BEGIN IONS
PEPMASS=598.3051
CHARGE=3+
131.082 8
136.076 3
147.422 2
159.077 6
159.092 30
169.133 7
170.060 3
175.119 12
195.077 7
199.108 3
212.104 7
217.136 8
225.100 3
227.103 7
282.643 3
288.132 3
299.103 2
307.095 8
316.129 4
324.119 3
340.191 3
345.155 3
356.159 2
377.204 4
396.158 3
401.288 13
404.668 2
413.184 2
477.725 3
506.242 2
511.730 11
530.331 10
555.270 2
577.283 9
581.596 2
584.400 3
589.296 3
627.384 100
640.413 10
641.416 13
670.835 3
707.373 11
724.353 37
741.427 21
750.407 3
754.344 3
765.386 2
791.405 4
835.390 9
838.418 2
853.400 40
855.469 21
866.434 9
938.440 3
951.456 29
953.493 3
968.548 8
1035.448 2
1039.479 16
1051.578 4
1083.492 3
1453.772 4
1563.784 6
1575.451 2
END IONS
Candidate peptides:
1. NPEISHM(+15.99)LNNPELLR (prob. 0.99)
Mods: oxidation on M7; Chemical formula: C76H125N23O25S; Calculated monoisotopic mass: 1791.8938 Da; Precursor error: -0.2 ppm; Explained intensity: 38%; Bond coverage: 8 of 14; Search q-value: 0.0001; Measured neutral mass: 1791.893 Da
Peak identities: 175.119 is y1; 401.288 is y3; 530.331 is y4; 627.384 is y5; 741.427 is y6; 855.469 is y7; 968.548 is y8; 791.405 is y13++; 212.104 is b2; 413.184 is b7++; 938.440 is b8; 1563.784 is y13-H2O; 195.077 is b2-NH3; 324.119 is b3-NH3; 404.668 is b7-NH3++

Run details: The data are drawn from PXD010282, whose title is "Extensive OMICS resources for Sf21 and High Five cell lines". The study covers Spodoptera frugiperda and Trichoplusia ni. Conditions of this sample: strain: High Five; material: cells; extract: tryptic peptides, high pH reversed-phase prefractionated; method: MaxQuant Andromeda peak list, HCD FTMS. Enzyme used for proteolysis: trypsin. Fragment peaks have been charge-reduced to 1+ wherever their charge could be determined.